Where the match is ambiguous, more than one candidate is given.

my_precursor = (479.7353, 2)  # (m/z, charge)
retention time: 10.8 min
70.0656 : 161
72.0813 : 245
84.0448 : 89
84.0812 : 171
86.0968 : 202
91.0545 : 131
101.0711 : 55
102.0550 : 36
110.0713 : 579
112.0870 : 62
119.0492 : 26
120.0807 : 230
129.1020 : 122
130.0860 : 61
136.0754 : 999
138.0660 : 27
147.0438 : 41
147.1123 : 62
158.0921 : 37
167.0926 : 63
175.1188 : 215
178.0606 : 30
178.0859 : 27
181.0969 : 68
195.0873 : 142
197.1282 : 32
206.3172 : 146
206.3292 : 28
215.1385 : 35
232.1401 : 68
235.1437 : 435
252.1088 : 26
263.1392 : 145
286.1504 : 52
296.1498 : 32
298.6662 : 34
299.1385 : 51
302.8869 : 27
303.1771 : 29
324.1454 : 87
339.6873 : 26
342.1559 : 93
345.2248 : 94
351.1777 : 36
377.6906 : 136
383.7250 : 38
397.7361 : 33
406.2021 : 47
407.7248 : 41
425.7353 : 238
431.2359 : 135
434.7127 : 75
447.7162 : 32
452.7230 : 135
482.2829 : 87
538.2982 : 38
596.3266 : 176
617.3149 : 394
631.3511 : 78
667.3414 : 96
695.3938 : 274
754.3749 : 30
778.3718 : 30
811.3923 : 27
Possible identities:
1) FGHWQQR 99%
Elemental formula: C44H59N15O10
Precursor error: -0.9 ppm
Share of listed intensity explained: 31%
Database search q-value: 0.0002
Protein match: E3 ubiquitin-protein ligase NHLRC1 (Nhlrc1, Q8BR37)
Protein positions: 35-41
Species: Mus musculus
Peak assignments:
70.0656 : 161 n/a
72.0813 : 245 n/a
84.0448 : 89 Imm-Q-NH3
84.0812 : 171 n/a
86.0968 : 202 n/a
91.0545 : 131 n/a
101.0711 : 55 Imm-Q
102.0550 : 36 n/a
110.0713 : 579 Imm-H
112.0870 : 62 Imm-R-NH3
119.0492 : 26 n/a
120.0807 : 230 Imm-F
129.1020 : 122 n/a
130.0860 : 61 n/a
136.0754 : 999 n/a
138.0660 : 27 n/a
147.0438 : 41 n/a
147.1123 : 62 n/a
158.0921 : 37 y1-NH3
167.0926 : 63 n/a
175.1188 : 215 y1
178.0606 : 30 n/a
178.0859 : 27 n/a
181.0969 : 68 n/a
195.0873 : 142 n/a
197.1282 : 32 n/a
206.3172 : 146 n/a
206.3292 : 28 n/a
215.1385 : 35 n/a
232.1401 : 68 n/a
235.1437 : 435 n/a
252.1088 : 26 n/a
263.1392 : 145 n/a
286.1504 : 52 y2-NH3
296.1498 : 32 n/a
298.6662 : 34 n/a
299.1385 : 51 n/a
302.8869 : 27 n/a
303.1771 : 29 y2
324.1454 : 87 b3-H2O
339.6873 : 26 n/a
342.1559 : 93 b3
345.2248 : 94 n/a
351.1777 : 36 n/a
377.6906 : 136 y5 2+
383.7250 : 38 n/a
397.7361 : 33 n/a
406.2021 : 47 y6 2+
407.7248 : 41 n/a
425.7353 : 238 n/a
431.2359 : 135 y3
434.7127 : 75 n/a
447.7162 : 32 n/a
452.7230 : 135 n/a
482.2829 : 87 n/a
538.2982 : 38 n/a
596.3266 : 176 n/a
617.3149 : 394 y4
631.3511 : 78 n/a
667.3414 : 96 n/a
695.3938 : 274 n/a
754.3749 : 30 y5
778.3718 : 30 n/a
811.3923 : 27 y6
Apparently also in the isolation window: YVVNHLGR (2+, m/z 479.27): 232.14 (y2), 263.14 (b2), 345.22 (y3), 482.28 (y4), 596.33 (y5), 695.39 (y6)

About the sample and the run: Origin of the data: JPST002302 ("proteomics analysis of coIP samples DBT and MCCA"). Organism: Mus musculus. Sample details: genotype: wild type; treatment: IgG control pull-down. Cleavage enzyme: trypsin. Mass spectrometer Q Exactive, fragmentation HCD.